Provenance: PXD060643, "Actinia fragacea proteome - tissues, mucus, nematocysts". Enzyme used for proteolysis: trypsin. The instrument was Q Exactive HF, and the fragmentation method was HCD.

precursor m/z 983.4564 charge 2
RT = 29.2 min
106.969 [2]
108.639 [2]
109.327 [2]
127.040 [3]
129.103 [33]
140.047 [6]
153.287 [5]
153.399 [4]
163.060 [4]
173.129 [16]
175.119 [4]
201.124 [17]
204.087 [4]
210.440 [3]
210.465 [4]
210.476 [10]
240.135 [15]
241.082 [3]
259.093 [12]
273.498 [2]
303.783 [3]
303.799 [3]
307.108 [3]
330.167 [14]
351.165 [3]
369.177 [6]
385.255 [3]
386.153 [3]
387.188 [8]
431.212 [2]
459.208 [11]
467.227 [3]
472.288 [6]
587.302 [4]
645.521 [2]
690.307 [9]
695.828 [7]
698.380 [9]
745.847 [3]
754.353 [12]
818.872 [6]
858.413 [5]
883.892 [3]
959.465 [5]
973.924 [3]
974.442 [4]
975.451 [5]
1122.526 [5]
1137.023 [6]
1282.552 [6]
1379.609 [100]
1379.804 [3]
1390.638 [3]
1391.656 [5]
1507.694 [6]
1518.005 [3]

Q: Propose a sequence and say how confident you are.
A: TVEEKPC(cam)YTC(cam)PESPIR (confident, 99%)

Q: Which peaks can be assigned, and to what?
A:
  173.129 a2
  175.119 y1
  201.124 b2
  241.082 internal-EE-H2O
  259.093 internal-EE
  330.167 b3
  369.177 internal-EEK-H2O
  385.255 y3
  387.188 internal-EEK
  431.212 a4
  459.208 b4
  472.288 y4
  587.302 b5
  690.307 y11++
  698.380 y6
  745.847 y12-NH3++
  754.353 y12++
  818.872 y13++
  858.413 y7
  959.465 y8
  974.442 precursor-H2O++
  1122.526 y9
  1282.552 y10
  1379.609 y11
  1507.694 y12

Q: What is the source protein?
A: Uncharacterized protein LOC116286609 (LOC116286609, A0A6P8H8E7, Actinia tenebrosa), residues 1315 to 1330; number of other genes with the same peptide: 1.